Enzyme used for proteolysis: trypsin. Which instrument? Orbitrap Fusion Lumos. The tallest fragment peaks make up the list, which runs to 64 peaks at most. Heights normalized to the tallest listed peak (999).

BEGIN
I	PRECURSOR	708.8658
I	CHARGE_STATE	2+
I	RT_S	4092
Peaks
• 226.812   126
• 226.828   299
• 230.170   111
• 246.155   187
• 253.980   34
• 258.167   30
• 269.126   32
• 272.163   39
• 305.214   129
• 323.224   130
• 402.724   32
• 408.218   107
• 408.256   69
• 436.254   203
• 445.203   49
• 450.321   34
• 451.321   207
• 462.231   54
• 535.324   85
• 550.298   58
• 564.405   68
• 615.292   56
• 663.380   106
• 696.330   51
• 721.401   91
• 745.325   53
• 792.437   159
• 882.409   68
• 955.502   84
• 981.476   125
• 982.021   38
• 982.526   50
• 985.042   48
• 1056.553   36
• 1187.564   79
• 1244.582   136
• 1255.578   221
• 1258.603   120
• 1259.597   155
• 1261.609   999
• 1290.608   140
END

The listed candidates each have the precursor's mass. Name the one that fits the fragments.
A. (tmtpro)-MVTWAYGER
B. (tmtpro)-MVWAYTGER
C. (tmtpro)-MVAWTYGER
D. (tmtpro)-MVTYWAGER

(tmtpro)-MVWAYTGER, labeled B.

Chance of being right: 0.99
Annotated peaks: whole tag = 305.214; a1 = 408.256; b1 = 436.254; y4-NH3 = 445.203; y4 = 462.231; b2 = 535.324; y6 = 696.330; b3 = 721.401; b4 = 792.437; y7 = 882.409; b5 = 955.502; y8 = 981.476; b6 = 1056.553